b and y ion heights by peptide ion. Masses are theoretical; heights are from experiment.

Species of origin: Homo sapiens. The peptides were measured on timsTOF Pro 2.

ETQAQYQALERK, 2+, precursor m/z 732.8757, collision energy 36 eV
303.214 7 y2
359.156 32 b3
430.193 49 b4
432.257 30 y3
545.341 68 y4
558.252 79 b5
616.378 72 y5
721.315 29 b6
744.436 100 y6
849.374 61 b7
907.500 63 y7
920.411 23 b8
1035.558 82 y8
1106.595 39 y9

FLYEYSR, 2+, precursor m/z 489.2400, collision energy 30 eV
261.160 5 b2
262.151 11 y2
425.214 32 y3
554.257 47 y4
716.329 1 b5
717.320 100 y5
830.404 36 y6

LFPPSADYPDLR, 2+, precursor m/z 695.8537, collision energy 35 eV
500.283 86 y4
613.334 100 b6
663.346 55 y5
778.373 42 y6
849.410 89 y7
891.425 71 b8
936.442 89 y8
1033.495 92 y9
1103.504 59 b10
1130.548 69 y10